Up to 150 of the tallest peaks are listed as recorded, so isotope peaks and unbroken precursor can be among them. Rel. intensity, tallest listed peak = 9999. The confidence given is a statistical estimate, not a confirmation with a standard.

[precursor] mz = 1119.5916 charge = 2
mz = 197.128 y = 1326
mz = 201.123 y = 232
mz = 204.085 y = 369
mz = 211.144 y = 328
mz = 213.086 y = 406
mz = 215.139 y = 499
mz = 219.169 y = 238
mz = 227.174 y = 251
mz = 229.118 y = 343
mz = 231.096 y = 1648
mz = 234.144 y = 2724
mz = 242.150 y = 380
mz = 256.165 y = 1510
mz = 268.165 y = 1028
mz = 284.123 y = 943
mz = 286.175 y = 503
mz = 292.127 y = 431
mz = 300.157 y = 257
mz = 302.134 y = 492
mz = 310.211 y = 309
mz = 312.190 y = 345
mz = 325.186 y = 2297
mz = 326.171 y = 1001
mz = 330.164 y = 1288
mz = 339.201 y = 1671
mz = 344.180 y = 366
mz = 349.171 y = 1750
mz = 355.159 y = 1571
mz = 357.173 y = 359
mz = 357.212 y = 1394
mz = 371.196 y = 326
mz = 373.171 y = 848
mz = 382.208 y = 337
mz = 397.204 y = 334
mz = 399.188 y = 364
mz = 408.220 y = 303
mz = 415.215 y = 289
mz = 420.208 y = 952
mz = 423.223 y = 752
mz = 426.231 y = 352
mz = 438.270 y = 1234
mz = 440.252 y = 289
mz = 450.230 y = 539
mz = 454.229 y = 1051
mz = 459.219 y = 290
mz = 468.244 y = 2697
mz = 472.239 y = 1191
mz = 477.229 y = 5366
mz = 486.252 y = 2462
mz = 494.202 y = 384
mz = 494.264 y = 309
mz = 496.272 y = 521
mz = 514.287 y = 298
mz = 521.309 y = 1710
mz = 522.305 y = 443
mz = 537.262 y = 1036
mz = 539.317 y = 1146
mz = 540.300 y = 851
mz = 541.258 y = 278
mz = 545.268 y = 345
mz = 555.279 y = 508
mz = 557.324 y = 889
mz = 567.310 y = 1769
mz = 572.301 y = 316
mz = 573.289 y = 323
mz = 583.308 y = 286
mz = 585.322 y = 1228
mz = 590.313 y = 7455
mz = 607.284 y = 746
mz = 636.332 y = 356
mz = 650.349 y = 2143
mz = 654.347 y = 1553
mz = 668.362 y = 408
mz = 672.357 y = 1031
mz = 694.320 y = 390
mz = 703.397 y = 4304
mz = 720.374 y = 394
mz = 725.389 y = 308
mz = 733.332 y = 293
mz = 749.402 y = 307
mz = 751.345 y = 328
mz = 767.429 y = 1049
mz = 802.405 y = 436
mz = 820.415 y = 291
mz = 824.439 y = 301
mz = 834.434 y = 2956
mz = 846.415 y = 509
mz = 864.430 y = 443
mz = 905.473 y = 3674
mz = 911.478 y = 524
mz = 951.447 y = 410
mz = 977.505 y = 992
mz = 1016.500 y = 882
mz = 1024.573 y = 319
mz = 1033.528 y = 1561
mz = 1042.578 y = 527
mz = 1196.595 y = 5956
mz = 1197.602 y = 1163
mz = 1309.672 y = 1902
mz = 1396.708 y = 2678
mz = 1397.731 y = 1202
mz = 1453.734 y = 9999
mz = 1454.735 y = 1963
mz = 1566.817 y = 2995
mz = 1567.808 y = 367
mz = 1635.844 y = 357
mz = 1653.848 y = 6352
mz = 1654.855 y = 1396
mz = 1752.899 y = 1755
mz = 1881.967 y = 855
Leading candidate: AALTEVSLGSIYQAMILGADSK (0.99)
Modifications: none
Chemical formula: C98H164N24O33S
Error: +3.3 ppm
Share of listed intensity explained: 74%
Backbone bonds with an ion: 18 of 21
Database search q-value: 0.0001
Measured neutral mass: 2237.169 Da
Order not shown by the fragments: A1-L3, S21-K22
Assigned peaks:
| m/z | ion |
|---|---|
| 234.144 | y2+ |
| 349.171 | y3+ |
| 420.208 | y4+ |
| 477.229 | y5+ |
| 590.313 | y6+ |
| 703.397 | y7+ |
| 834.434 | y8+ |
| 905.473 | y9+ |
| 1033.528 | y10+ |
| 1196.595 | y11+ |
| 1309.672 | y12+ |
| 1396.708 | y13+ |
| 1453.734 | y14+ |
| 1566.817 | y15+ |
| 1653.848 | y16+ |
| 1881.967 | y18+ |
| 256.165 | b3+ |
| 357.212 | b4+ |
| 486.252 | b5+ |
| 585.322 | b6+ |
| 672.357 | b7+ |
| 1042.578 | b11+ |
| 459.219 | y5-H2O+ |
| 572.301 | y6-H2O+ |
| 573.289 | y6-NH3+ |
| 1016.500 | y10-NH3+ |
| 1635.844 | y16-H2O+ |
| 339.201 | b4-H2O+ |
| 468.244 | b5-H2O+ |
| 567.310 | b6-H2O+ |
| 654.347 | b7-H2O+ |
| 767.429 | b8-H2O+ |
| 911.478 | b10-H2O+ |
| 1024.573 | b11-H2O+ |
| 557.324 | a6+ |
| 197.128 | int(LT-H2O) |
| 201.123 | int(SL) |
| 213.086 | int(TE-H2O) |
| 215.139 | int(LT) |
| 227.174 | int(IL) |
| 229.118 | int(EV) |
| 231.096 | int(TE) |
| 242.150 | int(LGA) |
| 268.165 | int(ALT-H2O) |
| 286.175 | int(ALT) |
| 292.127 | int(YQ) |
| 326.171 | int(LTE-H2O) |
| 330.164 | int(TEV) |
| 344.180 | int(LTE) |
| 357.173 | int(LGAD) |
| 415.215 | int(ALTE) |
| 494.202 | int(YQAM) |
| 1197.602 | y11+ 13C |
| 1454.735 | y14+ 13C |
| 1567.808 | y15+ 13C |
| 1654.855 | y16+ 13C |

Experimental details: Enzyme used for proteolysis: trypsin. Mass spectrometer used: Q Exactive Plus.